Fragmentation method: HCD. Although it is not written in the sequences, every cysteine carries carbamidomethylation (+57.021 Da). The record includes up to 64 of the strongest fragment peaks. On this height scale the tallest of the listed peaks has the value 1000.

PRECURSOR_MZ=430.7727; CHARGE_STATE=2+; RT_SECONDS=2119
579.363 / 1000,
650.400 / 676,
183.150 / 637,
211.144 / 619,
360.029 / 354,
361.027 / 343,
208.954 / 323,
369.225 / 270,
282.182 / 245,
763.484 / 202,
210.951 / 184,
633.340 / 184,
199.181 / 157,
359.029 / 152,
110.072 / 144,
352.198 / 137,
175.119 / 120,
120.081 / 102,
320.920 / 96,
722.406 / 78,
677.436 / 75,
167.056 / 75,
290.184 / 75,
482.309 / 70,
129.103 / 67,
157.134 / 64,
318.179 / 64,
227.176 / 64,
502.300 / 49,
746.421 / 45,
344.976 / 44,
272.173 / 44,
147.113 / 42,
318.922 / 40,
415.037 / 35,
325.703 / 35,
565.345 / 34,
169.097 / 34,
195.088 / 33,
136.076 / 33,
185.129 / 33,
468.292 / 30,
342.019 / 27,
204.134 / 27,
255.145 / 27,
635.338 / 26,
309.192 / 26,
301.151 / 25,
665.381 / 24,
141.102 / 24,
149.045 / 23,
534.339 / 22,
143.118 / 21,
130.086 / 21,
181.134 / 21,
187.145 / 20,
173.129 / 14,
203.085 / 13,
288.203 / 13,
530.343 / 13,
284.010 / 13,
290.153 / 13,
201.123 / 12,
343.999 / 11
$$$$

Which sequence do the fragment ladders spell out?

From precursor m/z 430.7727 and charge 2+, the neutral mass comes to 859.531 Da.

y series, C-terminal residue first, counted from water plus a proton (19.018):
y1 175.119: +156.101 = R
y2 272.173: +97.054 = P
y3 369.225: +97.052 = P
y4 482.309: +113.084 = L/I
y5 579.363: +97.054 = P
y6 650.400: +71.037 = A
y7 763.484: +113.084 = L/I
The whole peptide (MH+) lies 97.05 above the last y ion, matching P

We read the b series from the N-terminus, starting from a proton (1.007):
b2 211.144: +210.137 = a gap (could be L/I + P, in either order)
b3 282.182: +71.038 = A

Calculated mass 859.528 Da; matched peptide PLAPLPPR. The mass differences alone cannot distinguish L from I.

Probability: 0.99
Identified fragments: 141.102 is internal AP-CO, 157.134 is internal LA-CO, 169.097 is internal AP, 175.119 is y1, 183.150 is a2, 185.129 is internal LA, 211.144 is b2, 255.145 is y2-NH3, 272.173 is y2, 282.182 is b3, 290.184 is y5^2, 325.703 is y6^2, 352.198 is y3-NH3, 369.225 is y3, 482.309 is y4, 579.363 is y5, 650.400 is y6, 763.484 is y7